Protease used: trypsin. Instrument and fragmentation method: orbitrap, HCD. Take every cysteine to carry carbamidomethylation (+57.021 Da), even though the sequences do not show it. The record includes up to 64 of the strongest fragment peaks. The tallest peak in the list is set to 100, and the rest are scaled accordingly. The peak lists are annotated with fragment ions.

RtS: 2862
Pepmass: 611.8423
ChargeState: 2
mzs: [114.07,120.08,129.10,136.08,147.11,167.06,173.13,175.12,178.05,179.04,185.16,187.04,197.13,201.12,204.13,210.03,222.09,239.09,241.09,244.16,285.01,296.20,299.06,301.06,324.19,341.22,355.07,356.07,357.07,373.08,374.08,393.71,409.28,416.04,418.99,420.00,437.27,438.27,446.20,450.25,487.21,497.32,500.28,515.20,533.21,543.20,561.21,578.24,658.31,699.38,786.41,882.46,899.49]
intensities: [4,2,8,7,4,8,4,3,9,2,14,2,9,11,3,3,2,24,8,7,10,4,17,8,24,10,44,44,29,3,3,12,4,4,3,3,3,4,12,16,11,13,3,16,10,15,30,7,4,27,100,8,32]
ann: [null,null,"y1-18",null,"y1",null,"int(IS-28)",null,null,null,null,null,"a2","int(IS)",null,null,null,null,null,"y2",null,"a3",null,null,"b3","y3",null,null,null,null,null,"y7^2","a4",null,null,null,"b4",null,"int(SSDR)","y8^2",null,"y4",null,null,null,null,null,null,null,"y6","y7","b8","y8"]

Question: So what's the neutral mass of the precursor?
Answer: A neutral mass of 1221.670 Da follows from (m/z − 1.00728) × 2.

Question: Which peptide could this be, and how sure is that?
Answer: [Gln->pyro-Glu]-QIVISSDRPPK
Confidence: very strong, 99%